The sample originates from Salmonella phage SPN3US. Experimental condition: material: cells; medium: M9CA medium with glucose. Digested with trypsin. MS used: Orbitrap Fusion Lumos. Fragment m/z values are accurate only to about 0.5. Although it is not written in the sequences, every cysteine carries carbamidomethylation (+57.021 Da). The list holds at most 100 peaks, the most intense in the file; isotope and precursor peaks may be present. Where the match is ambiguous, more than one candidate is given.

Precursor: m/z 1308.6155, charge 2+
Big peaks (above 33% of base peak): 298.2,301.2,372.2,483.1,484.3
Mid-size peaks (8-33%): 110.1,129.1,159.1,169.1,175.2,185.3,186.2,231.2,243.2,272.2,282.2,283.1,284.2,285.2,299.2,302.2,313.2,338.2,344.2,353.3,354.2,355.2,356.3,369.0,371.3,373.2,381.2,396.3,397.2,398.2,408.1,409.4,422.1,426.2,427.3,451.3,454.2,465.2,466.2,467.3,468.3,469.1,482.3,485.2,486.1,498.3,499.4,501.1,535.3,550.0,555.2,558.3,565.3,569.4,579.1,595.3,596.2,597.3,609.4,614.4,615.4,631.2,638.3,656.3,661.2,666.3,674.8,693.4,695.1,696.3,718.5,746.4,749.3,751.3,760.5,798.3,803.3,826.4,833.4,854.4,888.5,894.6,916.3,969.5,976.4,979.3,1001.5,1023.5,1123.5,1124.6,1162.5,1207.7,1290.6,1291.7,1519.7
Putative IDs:
- HCQETGLSLSGLM[+15.9949]M[+15.9949]QNELALHSK [90%]
Modified residues: oxidation on M13 and oxidation on M14
Calculated monoisotopic mass: 2615.2142 Da
Matched intensity: 18%
Cleavages seen: 7 of 22
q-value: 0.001
Order not fixed by the main ion series: H1-C2, G6-L7, S8-A19, H21-K23
What each peak is:
| m/z | ion |
|---|---|
| 129.1 | y_1-H2O+ |
| 298.2 | b_2+ |
| 353.3 | y_3-H2O+ |
| 354.2 | y_3-NH3+ |
| 371.3 | y_3+ |
| 398.2 | a_3+ |
| 408.1 | b_3-H2O+ |
| 426.2 | b_3+ |
| 484.3 | y_4+ |
| 555.2 | b_4+ |
| 638.3 | b_5-H2O+ |
| 656.3 | b_5+ |
| 696.3 | b_6-NH3+ |
| 826.4 | b_7+ |